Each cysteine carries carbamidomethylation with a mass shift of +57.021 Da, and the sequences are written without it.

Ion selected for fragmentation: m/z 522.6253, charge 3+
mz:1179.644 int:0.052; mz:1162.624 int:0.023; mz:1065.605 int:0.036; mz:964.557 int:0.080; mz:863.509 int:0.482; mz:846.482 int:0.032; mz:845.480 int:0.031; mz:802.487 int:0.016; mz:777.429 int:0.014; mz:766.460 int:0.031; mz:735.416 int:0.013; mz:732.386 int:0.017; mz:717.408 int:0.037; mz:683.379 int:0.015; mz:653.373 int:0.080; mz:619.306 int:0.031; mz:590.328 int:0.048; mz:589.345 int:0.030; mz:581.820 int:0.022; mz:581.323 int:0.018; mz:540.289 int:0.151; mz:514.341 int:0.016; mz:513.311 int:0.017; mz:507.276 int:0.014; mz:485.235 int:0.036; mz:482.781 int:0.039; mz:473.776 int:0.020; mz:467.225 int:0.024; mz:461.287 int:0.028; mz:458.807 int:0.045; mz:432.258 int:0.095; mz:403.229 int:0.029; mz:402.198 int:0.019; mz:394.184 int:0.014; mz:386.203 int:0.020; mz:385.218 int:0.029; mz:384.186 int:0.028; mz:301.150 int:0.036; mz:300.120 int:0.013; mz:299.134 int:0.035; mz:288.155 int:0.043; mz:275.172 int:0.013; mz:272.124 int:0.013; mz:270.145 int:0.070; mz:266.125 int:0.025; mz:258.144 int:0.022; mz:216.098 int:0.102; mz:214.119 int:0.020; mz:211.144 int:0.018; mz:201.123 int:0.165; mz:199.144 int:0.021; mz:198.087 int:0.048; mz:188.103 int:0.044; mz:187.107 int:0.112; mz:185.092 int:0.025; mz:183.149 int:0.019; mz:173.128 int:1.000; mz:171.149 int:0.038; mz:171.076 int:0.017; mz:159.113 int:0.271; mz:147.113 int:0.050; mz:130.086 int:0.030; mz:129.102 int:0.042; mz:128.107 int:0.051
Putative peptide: SISVNTTPLIHQQK
Chance of being right: 99%
Modified residues: none; Elemental formula: C68H116N20O22; Calculated mass: 1564.8573 Da; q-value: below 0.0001; Protein match: Protein split ends isoform X1 (LOC113492996, A0A7E5VE49); Taxon: Trichoplusia ni; Precursor neutral mass: 1564.854 Da; Order not fixed by the main ion series: S1-I2
Labelled peaks: 147.11: y1, 275.17: y2, 403.23: y3, 540.29: y4, 653.37: y5, 766.46: y6, 863.51: y7, 432.26: y7^2+, 964.56: y8, 482.78: y8^2+, 1065.61: y9, 1179.64: y10, 590.33: y10^2+, 683.38: y12^2+, 201.12: b2, 288.16: b3, 129.10: y1-18, 130.09: y1-17, 258.14: y2-17, 385.22: y3-18, 386.20: y3-17, 846.48: y7-17, 473.78: y8-18^2+, 1162.62: y10-17, 581.32: y10-18^2+, 581.82: y10-17^2+, 270.15: b3-18, 173.13: a2, 159.11: internal-SV-28, 183.15: internal-PL-28, 187.11: internal-SV, 188.10: internal-NT-28, 198.09: internal-NT-18, 211.14: internal-PL, 214.12: internal-VN, 216.10: internal-NT, 266.13: internal-HQ, 301.15: internal-SVN, 394.18: internal-HQQ, 402.20: internal-SVNT, 461.29: internal-PLIH, 589.35: internal-PLIHQ, 717.41: internal-PLIHQQ

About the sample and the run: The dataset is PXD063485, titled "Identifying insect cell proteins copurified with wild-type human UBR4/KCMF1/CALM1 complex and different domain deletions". Taxon: Trichoplusia ni. The protease used was trypsin. The measurements used Orbitrap Exploris 480 as the mass spectrometer and HCD for fragmentation.